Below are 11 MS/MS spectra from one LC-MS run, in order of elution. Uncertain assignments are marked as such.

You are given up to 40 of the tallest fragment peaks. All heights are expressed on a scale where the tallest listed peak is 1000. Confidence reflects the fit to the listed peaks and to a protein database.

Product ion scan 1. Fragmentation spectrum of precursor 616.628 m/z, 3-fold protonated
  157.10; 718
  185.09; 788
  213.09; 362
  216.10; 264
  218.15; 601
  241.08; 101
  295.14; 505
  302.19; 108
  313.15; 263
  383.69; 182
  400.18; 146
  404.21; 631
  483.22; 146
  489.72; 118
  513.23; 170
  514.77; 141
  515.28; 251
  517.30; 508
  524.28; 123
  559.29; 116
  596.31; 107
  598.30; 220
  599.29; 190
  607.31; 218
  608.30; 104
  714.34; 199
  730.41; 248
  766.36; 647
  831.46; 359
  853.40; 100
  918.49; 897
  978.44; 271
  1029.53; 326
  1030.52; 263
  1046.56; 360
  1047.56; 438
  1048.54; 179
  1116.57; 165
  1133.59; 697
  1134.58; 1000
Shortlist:
#1 QK[GG]EIQEPDPTYEEK (60%)
#2 something unlisted (40%)
Neutral mass: 1846.862 Da
Peaks accounted for: 766.36 y6, 383.69 y6²⁺, 978.44 y8, 489.72 y8²⁺, 483.22 b3-NH3, 596.31 b4-NH3, 853.40 b6-NH3

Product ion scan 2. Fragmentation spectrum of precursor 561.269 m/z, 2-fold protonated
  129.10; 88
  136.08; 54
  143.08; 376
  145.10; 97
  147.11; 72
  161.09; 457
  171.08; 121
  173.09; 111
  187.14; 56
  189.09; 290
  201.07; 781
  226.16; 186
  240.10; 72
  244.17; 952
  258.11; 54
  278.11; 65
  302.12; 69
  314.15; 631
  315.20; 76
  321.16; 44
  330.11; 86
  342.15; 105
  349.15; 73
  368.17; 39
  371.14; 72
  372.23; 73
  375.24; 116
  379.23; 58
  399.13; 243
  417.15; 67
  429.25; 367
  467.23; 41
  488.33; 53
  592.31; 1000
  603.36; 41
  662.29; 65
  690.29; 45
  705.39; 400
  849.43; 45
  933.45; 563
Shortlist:
#1 STC[+125.0477]IYGGAPK (90%)
Neutral mass: 1120.523 Da
Peaks accounted for: 147.11 y1, 244.17 y2, 315.20 y3, 372.23 y4, 429.25 y5, 592.31 y6, 705.39 y7, 933.45 y8, 467.23 y8²⁺, 189.09 b2, 417.15 b3, 129.10 y1-H2O, 226.16 y2-H2O, 171.08 b2-H2O, 399.13 b3-H2O, 161.09 a2, 278.11 internal-YGG, 302.12 internal-TC[+125.0477]-CO, 314.15 internal-C[+125.0477]I-CO, 330.11 internal-TC[+125.0477], 342.15 internal-C[+125.0477]I, 349.15 internal-YGGA, 136.08 Imm-Y

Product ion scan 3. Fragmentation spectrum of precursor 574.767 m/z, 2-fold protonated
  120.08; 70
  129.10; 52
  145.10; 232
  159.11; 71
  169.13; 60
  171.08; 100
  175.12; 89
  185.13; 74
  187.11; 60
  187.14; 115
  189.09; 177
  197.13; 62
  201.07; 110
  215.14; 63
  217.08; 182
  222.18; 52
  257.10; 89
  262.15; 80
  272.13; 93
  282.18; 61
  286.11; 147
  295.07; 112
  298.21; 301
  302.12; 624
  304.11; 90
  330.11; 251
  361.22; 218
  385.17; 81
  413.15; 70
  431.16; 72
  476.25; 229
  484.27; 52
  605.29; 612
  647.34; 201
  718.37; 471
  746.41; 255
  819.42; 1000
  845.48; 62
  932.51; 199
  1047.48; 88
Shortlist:
#1 TC[+125.0477]TIEDVSR (90%)
Neutral mass: 1147.519 Da
Peaks accounted for: 175.12 y1, 262.15 y2, 361.22 y3, 476.25 y4, 605.29 y5, 718.37 y6, 819.42 y7, 1047.48 y8, 330.11 b2, 431.16 b3, 413.15 b3-H2O, 302.12 a2, 159.11 internal-VS-CO, 187.11 internal-VS, 187.14 internal-TI-CO, 197.13 internal-TI-H2O, 215.14 internal-TI

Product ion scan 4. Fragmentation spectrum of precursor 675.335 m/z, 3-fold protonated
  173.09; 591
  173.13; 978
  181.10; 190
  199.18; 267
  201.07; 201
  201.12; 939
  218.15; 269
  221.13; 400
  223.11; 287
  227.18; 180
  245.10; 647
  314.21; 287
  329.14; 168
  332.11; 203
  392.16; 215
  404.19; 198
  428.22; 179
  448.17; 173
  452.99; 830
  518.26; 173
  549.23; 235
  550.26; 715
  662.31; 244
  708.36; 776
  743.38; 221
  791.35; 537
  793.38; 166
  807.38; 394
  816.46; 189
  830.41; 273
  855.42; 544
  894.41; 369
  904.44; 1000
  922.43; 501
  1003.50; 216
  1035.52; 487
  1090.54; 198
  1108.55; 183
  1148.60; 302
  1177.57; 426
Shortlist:
#1 AASDELSK[GG]TISPM[Oxidation]VMDAK (30%)
#2 AASDELSK[GG]TISPMVM[Oxidation]DAK (30%)
#3 something unlisted (40%)
Neutral mass: 2022.983 Da
Peaks accounted for (top candidate): 218.15 y2, 807.38 y7, 404.19 y7²⁺, 894.41 y8, 1108.55 y10, 201.12 y2-NH3, 743.38 y7-CH4SO, 830.41 y8-CH4SO, 1090.54 y10-H2O

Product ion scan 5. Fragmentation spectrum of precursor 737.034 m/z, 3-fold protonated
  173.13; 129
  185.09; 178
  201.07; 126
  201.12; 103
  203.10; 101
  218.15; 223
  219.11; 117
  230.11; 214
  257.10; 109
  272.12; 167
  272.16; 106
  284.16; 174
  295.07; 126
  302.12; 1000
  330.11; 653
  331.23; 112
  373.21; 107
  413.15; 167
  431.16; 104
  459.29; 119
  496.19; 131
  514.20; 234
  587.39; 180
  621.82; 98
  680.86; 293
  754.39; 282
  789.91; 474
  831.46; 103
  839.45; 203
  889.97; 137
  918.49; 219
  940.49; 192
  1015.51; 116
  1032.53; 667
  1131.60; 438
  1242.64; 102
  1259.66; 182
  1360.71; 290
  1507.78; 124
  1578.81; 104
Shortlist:
#1 TC[+125.0477]TTVAFTQVNSEDKGALAK (90%)
Neutral mass: 2208.080 Da
Peaks accounted for: 218.15 y2, 331.23 y3, 459.29 y5, 587.39 y6, 831.46 y8, 918.49 y9, 1032.53 y10, 1131.60 y11, 1259.66 y12, 1360.71 y13, 680.86 y13²⁺, 1507.78 y14, 754.39 y14²⁺, 1578.81 y15, 789.91 y15²⁺, 839.45 y16²⁺, 889.97 y17²⁺, 940.49 y18²⁺, 330.11 b2, 431.16 b3, 201.12 y2-NH3, 1015.51 y10-NH3, 1242.64 y12-NH3, 621.82 y12-NH3²⁺, 413.15 b3-H2O, 514.20 b4-H2O, 302.12 a2, 185.09 internal-TT-H2O, 203.10 internal-TT, 219.11 internal-AF, 230.11 internal-TQ, 272.16 internal-TVA, 373.21 internal-TTVA

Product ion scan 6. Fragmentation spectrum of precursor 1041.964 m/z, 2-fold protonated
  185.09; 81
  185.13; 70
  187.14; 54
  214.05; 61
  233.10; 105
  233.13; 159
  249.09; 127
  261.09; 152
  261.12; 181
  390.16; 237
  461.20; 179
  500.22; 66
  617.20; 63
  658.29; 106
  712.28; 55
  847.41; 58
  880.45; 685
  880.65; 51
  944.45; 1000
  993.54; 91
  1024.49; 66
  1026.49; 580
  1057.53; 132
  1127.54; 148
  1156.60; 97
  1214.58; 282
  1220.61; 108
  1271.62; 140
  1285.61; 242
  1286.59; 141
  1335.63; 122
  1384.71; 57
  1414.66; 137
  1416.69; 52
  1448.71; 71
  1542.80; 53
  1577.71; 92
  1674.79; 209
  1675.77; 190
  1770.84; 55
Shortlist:
#1 TM[+15.9949]C[+125.0477]GTLDYLPPEM[+15.9949]IEGR (90%)
Neutral mass: 2081.913 Da
Peaks accounted for: 847.41 y7, 944.45 y8, 1057.53 y9, 1220.61 y10, 1335.63 y11, 1448.71 y12, 249.09 b2, 880.45 y8-CH4SO, 993.54 y9-CH4SO, 1156.60 y10-CH4SO, 1271.62 y11-CH4SO, 1384.71 y12-CH4SO, 1770.84 y15-CH4SO, 185.09 b2-CH4SO, 617.20 b5-H2O

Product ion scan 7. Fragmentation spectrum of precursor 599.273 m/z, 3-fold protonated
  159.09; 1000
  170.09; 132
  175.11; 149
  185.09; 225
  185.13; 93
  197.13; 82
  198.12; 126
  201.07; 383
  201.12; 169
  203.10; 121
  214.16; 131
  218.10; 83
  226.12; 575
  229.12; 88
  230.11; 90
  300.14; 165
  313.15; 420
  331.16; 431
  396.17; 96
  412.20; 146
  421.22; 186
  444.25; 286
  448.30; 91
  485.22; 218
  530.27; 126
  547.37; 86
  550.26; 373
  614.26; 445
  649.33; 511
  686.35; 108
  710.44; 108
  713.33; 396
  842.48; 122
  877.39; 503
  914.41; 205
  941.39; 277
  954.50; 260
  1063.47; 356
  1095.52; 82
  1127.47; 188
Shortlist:
#1 TTQIPQWC[+125.0477]VEYM[+15.9949]R (90%)
Neutral mass: 1794.797 Da
Peaks accounted for: 485.22 y3, 614.26 y4, 713.33 y5, 941.39 y6, 1127.47 y7, 203.10 b2, 331.16 b3, 444.25 b4, 421.22 y3-CH4SO, 550.26 y4-CH4SO, 649.33 y5-CH4SO, 877.39 y6-CH4SO, 1063.47 y7-CH4SO, 185.09 b2-H2O, 313.15 b3-H2O, 175.11 a2, 198.12 internal-PQ-CO, 201.12 internal-VE-CO, 226.12 internal-PQ, 229.12 internal-VE, 230.11 internal-TQ, 412.20 internal-PQW, 159.09 Imm-W

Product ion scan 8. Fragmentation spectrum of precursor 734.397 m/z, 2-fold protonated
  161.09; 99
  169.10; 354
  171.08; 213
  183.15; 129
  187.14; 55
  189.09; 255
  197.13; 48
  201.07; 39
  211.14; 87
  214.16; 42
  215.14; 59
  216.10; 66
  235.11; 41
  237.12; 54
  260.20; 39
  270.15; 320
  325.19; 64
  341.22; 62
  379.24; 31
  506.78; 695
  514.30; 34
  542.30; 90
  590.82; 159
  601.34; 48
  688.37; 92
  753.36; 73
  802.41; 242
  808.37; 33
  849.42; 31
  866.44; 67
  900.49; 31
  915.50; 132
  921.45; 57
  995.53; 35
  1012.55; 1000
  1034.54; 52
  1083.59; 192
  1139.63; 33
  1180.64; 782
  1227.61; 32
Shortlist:
#1 TSVPAPLNSC[+125.0477]LLK (90%)
Neutral mass: 1466.779 Da
Peaks accounted for: 260.20 y2, 601.34 y4, 688.37 y5, 802.41 y6, 915.50 y7, 1012.55 y8, 506.78 y8²⁺, 1083.59 y9, 542.30 y9²⁺, 1180.64 y10, 590.82 y10²⁺, 189.09 b2, 995.53 y8-NH3, 171.08 b2-H2O, 270.15 b3-H2O, 161.09 a2, 169.10 internal-PA, 183.15 internal-PL-CO, 197.13 internal-VP, 211.14 internal-PL, 325.19 internal-PLN, 379.24 internal-PAPL, 753.36 internal-PLNSC[+125.0477]L

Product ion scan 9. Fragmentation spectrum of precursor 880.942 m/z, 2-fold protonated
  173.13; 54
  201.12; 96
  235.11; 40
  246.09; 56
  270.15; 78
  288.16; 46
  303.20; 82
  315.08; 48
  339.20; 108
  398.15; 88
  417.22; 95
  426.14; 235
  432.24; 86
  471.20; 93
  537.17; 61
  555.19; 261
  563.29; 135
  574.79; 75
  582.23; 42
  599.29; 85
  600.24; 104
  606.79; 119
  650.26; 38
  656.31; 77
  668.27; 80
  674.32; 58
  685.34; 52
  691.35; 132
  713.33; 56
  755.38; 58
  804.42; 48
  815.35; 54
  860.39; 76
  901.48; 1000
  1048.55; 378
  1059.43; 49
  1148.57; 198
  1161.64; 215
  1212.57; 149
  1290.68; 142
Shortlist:
#1 C[+125.0477]K[+114.0429]ELFPIQMEGVK (90%)
Neutral mass: 1759.869 Da
Peaks accounted for: 303.20 y3, 432.24 y4, 563.29 y5, 691.35 y6, 804.42 y7, 901.48 y8, 1048.55 y9, 1161.64 y10, 1290.68 y11, 471.20 b2, 600.24 b3, 713.33 b4, 860.39 b5, 674.32 y6-NH3, 582.23 b3-H2O, 656.31 b9-H2O²⁺, 339.20 internal-PIQ, 599.29 internal-PIQME

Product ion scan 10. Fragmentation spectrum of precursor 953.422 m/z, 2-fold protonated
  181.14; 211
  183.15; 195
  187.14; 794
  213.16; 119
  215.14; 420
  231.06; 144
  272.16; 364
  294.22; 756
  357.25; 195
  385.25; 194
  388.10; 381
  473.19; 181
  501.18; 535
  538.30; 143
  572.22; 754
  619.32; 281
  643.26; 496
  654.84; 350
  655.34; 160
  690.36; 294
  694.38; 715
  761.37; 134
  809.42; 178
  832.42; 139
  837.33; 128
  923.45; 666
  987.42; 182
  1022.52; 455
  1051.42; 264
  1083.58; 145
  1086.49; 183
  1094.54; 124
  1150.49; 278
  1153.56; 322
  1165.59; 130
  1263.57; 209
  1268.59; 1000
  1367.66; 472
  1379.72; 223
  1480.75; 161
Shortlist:
#1 [+42.0106]-DDDIAALVVDNGSGM[+15.9949]C[+125.0477]K (90%)
Neutral mass: 1904.829 Da
Peaks accounted for: 837.33 y7, 1051.42 y9, 1150.49 y10, 1263.57 y11, 388.10 b3, 501.18 b4, 572.22 b5, 643.26 b6, 987.42 y9-CH4SO, 1086.49 y10-CH4SO, 473.19 a4

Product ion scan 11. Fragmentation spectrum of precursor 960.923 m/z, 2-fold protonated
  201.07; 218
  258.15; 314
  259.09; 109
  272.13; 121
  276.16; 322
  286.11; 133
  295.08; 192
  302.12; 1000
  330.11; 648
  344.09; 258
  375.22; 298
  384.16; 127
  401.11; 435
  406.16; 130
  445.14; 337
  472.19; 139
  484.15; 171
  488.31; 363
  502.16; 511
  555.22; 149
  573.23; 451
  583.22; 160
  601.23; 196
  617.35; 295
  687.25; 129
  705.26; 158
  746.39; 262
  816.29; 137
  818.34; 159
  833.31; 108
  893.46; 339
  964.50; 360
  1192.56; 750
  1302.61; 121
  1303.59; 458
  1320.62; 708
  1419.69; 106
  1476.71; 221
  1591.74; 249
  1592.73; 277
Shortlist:
#1 TC[+125.0477]DGVQC[+125.0477]AFEELVEK (90%)
Neutral mass: 1919.831 Da
Peaks accounted for: 276.16 y2, 375.22 y3, 488.31 y4, 617.35 y5, 746.39 y6, 893.46 y7, 964.50 y8, 1192.56 y9, 1320.62 y10, 1419.69 y11, 1476.71 y12, 1591.74 y13, 330.11 b2, 445.14 b3, 502.16 b4, 601.23 b5, 258.15 y2-H2O, 1302.61 y10-H2O, 1303.59 y10-NH3, 484.15 b4-H2O, 583.22 b5-H2O, 302.12 a2, 573.23 a5, 259.09 internal-EE, 272.13 internal-DGV, 344.09 internal-C[+125.0477]D, 401.11 internal-C[+125.0477]DG, 406.16 internal-FEE, 1592.73 y13 13C

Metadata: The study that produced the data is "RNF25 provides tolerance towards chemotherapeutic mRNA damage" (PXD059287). The origin of the sample is Homo sapiens. Recorded for this sample: strain: HAP1; material: cells; dose: 5 µM; time: 4 hours; extract: diGly (ubiquitin remnant) peptide enrichment. Cleaved with trypsin. Which instrument and fragmentation? Q Exactive Plus and HCD.